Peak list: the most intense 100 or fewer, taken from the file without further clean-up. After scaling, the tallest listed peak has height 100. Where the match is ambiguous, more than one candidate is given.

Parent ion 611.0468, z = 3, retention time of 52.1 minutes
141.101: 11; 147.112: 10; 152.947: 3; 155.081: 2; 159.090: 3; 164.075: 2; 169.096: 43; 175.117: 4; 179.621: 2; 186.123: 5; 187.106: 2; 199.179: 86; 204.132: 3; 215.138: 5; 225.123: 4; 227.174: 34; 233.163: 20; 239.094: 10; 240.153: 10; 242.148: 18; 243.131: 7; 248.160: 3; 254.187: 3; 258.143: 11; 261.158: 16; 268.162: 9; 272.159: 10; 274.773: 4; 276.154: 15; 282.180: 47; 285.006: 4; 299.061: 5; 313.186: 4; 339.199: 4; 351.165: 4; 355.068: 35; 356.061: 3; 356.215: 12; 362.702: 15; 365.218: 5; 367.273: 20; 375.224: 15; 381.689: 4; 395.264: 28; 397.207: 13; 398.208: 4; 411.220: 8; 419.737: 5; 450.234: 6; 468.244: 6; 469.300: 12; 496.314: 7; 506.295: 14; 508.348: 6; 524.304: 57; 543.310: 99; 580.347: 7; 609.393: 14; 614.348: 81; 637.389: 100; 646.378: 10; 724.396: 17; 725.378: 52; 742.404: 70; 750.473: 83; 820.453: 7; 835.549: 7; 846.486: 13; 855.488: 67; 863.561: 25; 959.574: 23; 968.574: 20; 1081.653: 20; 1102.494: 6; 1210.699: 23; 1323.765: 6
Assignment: LIPALIELLLQAPAVEK, probability 0.99
Modified residues: none
Chemical formula: C87H151N19O23
Bonds covered: 13 of 16
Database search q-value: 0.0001
Matched peaks: 637.389 [int. PALIEL], 543.310 [y5], 199.179 [a2], 750.473 [b7], 614.348 [y6], 742.404 [y7], 855.488 [y8], 524.304 [int. PALIE], 725.378 [y7-NH3], 282.180 [int. IPA], 169.096 [int. PA], 227.174 [b2], 395.264 [b4], 863.561 [b8], 1210.699 [y11], 968.574 [y9], 1081.653 [y10], 242.148 [int. LQ], 724.396 [y7-H2O], 276.154 [y2], 375.224 [y3], 362.702 [y7-H2O^2+], 397.207 [int. PAVE], 356.215 [int. LIE], 469.300 [int. LIEL], 141.101 [int. PA-CO], 258.143 [y2-H2O], 272.159 [y5^2+], 147.112 [y1], 268.162 [int. PAV], 243.131 [int. IE], 508.348 [b5], 215.138 [int. IE-CO], 419.737 [y8-NH3^2+], 339.199 [int. APAV], 313.186 [int. LQA], 225.123 [int. IE-H2O], 398.208 [int. PAVE iso1]

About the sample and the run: The analysed material came from Arabidopsis thaliana. Experimental condition: strain: PSB-D; material: cell suspension culture. Proteolytic enzyme: trypsin. MS instrument: Q Exactive.